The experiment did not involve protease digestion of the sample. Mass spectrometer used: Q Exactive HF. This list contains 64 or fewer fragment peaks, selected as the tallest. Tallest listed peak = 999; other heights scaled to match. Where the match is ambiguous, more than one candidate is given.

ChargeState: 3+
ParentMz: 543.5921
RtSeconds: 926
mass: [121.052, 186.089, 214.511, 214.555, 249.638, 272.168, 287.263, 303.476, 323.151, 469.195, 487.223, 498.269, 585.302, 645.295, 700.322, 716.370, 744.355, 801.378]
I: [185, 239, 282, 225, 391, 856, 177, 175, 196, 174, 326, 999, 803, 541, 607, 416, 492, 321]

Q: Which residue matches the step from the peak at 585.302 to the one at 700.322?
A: They sit 115.020 apart, and that matches aspartate (D) (residue mass 115.027).

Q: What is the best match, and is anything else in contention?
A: DTNRASVGQDSPEPR
Posterior probability: 99%
Lower-ranked matches: nothing close

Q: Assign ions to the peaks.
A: 186.089 internal GQ, 249.638 y4++, 272.168 y2, 323.151 b6++, 487.223 b4, 498.269 y4, 585.302 y5, 645.295 b6, 700.322 y6, 716.370 a7, 744.355 b7, 801.378 b8

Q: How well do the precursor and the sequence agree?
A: m/z calculated: 543.5923. Resulting error: -0.3 ppm.

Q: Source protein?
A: Plexin domain-containing protein 2 (PLXDC2, Q6UX71), residues 76 to 90.